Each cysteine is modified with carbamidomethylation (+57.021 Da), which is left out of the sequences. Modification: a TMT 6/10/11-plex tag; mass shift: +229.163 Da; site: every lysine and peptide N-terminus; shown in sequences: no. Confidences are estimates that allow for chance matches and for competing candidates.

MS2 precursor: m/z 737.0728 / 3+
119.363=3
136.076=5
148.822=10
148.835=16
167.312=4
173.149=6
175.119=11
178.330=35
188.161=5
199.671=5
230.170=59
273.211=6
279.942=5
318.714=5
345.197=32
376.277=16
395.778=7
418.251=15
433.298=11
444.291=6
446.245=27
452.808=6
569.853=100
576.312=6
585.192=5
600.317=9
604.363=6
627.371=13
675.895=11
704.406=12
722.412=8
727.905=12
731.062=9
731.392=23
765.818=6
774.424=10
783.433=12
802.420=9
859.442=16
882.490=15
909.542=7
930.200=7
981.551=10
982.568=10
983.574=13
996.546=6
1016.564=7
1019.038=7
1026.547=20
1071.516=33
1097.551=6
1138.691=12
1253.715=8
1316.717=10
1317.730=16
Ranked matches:
1) DTPTSAGPN[Deamidated]SFNKGK	confident
Mods: deamidation on N9
Chemical formula: C88[13C]12H160N21[15N]3O31
Matched intensity: 62%
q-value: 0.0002
Protein match: PEST proteolytic signal-containing nuclear protein (PCNP, Q8WW12)
Position in protein: 138-152
Neutral mass: 2208.197 Da
Peak assignments:
119.363=3 (unknown)
136.076=5 (unknown)
148.822=10 (unknown)
148.835=16 (unknown)
167.312=4 (unknown)
173.149=6 (unknown)
175.119=11 (unknown)
178.330=35 (unknown)
188.161=5 (unknown)
199.671=5 (unknown)
230.170=59 (cleaved tag)
273.211=6 (unknown)
279.942=5 (unknown)
318.714=5 (unknown)
345.197=32 (b1)
376.277=16 (y1)
395.778=7 (y3 2+)
418.251=15 (a2)
433.298=11 (y2)
444.291=6 (y4-NH3 2+)
446.245=27 (b2)
452.808=6 (y4 2+)
569.853=100 (y6 2+)
576.312=6 (unknown)
585.192=5 (unknown)
600.317=9 (unknown)
604.363=6 (unknown)
627.371=13 (y7 2+)
675.895=11 (y8 2+)
704.406=12 (y9 2+)
722.412=8 (unknown)
727.905=12 (unknown)
731.062=9 (precursor-H2O 3+)
731.392=23 (precursor-NH3 3+)
765.818=6 (unknown)
774.424=10 (y11-H2O 2+)
783.433=12 (y11 2+)
802.420=9 (b6)
859.442=16 (b7)
882.490=15 (y13 2+)
909.542=7 (unknown)
930.200=7 (unknown)
981.551=10 (unknown)
982.568=10 (unknown)
983.574=13 (unknown)
996.546=6 (unknown)
1016.564=7 (unknown)
1019.038=7 (unknown)
1026.547=20 (unknown)
1071.516=33 (b9)
1097.551=6 (unknown)
1138.691=12 (y6)
1253.715=8 (y7)
1316.717=10 (unknown)
1317.730=16 (unknown)

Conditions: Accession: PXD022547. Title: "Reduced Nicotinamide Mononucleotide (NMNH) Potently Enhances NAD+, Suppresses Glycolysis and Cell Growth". In terms of species, the sample is from Homo sapiens. Experimental condition: material: cultured cells. The sample was digested using trypsin. Tandem mass spectra were obtained on Orbitrap Fusion Lumos by means of HCD fragmentation.